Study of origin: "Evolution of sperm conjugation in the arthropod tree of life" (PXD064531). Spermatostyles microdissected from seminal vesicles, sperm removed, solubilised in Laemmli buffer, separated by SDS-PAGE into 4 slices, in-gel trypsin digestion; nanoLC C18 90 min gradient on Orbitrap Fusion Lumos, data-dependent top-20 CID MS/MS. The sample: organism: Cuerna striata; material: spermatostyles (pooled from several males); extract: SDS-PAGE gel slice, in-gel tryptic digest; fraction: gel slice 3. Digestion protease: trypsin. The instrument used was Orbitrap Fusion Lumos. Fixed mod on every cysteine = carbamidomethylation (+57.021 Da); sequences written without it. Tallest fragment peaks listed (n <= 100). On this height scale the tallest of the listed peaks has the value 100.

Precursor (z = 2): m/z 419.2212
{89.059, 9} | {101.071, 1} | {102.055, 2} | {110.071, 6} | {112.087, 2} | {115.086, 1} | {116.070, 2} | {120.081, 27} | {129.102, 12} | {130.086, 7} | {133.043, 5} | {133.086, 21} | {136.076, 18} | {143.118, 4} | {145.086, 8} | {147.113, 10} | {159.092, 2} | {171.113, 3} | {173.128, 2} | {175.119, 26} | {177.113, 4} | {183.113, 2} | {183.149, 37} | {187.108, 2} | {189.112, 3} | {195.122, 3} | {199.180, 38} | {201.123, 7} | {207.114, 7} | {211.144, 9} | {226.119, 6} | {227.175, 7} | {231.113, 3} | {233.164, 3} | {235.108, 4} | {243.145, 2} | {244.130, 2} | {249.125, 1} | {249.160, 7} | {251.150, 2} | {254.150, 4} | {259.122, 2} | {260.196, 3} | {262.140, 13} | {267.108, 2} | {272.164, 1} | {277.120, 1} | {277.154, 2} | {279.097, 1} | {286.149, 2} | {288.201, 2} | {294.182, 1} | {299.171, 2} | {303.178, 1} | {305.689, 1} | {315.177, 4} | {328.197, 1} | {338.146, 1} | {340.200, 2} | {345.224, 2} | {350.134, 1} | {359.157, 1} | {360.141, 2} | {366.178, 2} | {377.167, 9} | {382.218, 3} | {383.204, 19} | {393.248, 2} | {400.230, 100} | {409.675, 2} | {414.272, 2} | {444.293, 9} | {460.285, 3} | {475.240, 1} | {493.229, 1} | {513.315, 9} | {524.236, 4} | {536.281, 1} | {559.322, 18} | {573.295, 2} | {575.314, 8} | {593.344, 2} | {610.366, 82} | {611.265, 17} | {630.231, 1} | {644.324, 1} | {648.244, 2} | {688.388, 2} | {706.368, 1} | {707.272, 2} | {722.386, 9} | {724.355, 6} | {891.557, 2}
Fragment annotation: y1 +K (147.113) | y2 +D (262.140) | y3 +D (377.167) | y4 +F (524.236) | y5 +S (611.265) | y6 +L (724.355) | b2 +LL (227.175) | y1-H2O (129.102) | y1-NH3 (130.086) | y2-H2O (244.130) | y3-H2O (359.157) | y3-NH3 (360.141) | a2 (199.180) | internal SFD (350.134) | Imm-F (120.081)
Plausible peptides:
* LLSFDDK, 0.99
Mods: none | Precursor mass error: -0.2 ppm | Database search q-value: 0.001
Another precursor seems to contribute: LYDVIGR (2+, m/z 418.24): y1 (175.119) | b2 (277.154) | y3 (345.224) | y4 (444.293) | y5 (559.322) | y6 (722.386)